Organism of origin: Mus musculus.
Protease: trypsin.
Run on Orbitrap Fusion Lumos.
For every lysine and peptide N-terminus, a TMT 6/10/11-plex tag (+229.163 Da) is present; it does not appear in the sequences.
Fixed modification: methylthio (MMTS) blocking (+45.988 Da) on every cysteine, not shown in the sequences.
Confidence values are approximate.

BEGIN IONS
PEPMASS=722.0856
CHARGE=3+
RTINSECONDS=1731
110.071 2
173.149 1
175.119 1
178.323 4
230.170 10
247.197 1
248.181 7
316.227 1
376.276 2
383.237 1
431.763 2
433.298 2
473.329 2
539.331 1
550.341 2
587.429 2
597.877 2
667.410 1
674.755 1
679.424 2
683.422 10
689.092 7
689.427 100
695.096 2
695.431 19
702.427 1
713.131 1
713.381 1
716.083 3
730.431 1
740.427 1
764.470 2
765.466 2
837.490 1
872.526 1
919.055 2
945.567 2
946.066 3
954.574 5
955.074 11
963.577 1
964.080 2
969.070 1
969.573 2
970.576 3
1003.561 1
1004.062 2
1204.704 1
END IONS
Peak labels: 376.28 y1 +K, 550.34 y3 +SS, 837.49 y6 +SSI, 597.88 y7++ +K, 587.43 b1 +K, 740.43 y10-H3PO4++, 872.53 b4-H3PO4, 702.43 b7-H3PO4++, 689.43 prec-H3PO4+++, 716.08 prec-H2O+++, 230.17 tag ion
Proposed peptide: KSES(ph)KSSISSK, 0.55; alternatively KS(ph)ESKSSISSK, 0.45
Too few site-determining ions to place the modification firmly.
Species: Mus musculus